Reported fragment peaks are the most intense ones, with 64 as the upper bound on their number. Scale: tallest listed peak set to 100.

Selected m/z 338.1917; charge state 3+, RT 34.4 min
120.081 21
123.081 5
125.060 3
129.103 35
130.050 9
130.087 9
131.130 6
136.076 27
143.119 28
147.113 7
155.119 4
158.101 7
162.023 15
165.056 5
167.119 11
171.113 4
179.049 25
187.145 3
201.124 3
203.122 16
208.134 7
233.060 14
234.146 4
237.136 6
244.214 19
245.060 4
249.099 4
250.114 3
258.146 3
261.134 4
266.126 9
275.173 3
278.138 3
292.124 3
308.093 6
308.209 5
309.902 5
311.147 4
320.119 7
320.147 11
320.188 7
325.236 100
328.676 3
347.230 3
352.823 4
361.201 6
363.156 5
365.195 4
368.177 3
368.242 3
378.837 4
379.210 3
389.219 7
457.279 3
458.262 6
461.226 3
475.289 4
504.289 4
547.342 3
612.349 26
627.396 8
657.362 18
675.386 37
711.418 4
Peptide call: AVMVHQLSK - 99%
Modified residues: none; Molecular formula: C44H77N13O12S; Calculated monoisotopic mass: 1011.5535 Da; Mass error: -0.3 ppm; Share of listed intensity explained: 21%; From protein: Catenin beta-1 (CTNNB1, P35222); Location: 172-180; Neutral mass: 1011.553 Da; Order not fixed by the main ion series: A1-V2
Ion assignments:
- 129.10: y_1-H2O
- 130.09: y_1-NH3
- 143.12: a_2
- 147.11: y_1
- 171.11: b_2
- 234.15: y_2
- 347.23: y_3
- 457.28: y_4-H2O
- 458.26: y_4-NH3
- 475.29: y_4
- 612.35: y_5
- 711.42: y_6

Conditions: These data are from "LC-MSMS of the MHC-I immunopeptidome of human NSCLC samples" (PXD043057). The material is from Homo sapiens. Sample details: material: lung tumor tissue; clinical group: non-small cell lung carcinoma; extract: MHC class I immunoprecipitation (W6/32), eluted peptides. The samples were not digested with a protease. Instrument for these spectra: orbitrap.